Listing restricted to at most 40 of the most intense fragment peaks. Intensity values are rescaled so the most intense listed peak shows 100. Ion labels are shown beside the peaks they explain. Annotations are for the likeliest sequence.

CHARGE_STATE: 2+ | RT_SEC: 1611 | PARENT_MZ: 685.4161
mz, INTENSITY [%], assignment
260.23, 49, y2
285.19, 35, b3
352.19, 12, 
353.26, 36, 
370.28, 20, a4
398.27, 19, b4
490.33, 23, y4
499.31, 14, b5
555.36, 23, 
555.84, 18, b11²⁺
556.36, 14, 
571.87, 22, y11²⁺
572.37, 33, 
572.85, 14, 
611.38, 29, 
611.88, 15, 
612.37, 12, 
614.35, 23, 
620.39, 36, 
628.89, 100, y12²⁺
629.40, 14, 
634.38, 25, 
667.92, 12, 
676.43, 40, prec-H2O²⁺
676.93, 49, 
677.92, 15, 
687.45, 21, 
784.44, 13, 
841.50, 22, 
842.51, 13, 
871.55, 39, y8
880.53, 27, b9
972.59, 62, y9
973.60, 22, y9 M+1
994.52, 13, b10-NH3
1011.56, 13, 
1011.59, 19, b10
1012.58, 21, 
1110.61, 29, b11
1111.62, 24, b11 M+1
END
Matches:
#1 LNGLTGKPVMVKL (99%)
PTMs: none
Molecular formula: C62H112N16O16S
Calculated monoisotopic mass: 1368.8163 Da
Backbone bonds with an ion: 8 of 12
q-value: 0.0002
Protein match: Small nuclear ribonucleoprotein F (SNRPF, P62306)
Position in protein: 11-23
Observed mass: 1368.818 Da

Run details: Taxon: Homo sapiens. Sample details: material: neural retina; clinical group: healthy (no visual impairment). The digesting enzyme was chymotrypsin. Mass spectrometer used: timsTOF Pro 2. The fragment scans are low resolution (about ±0.5 m/z).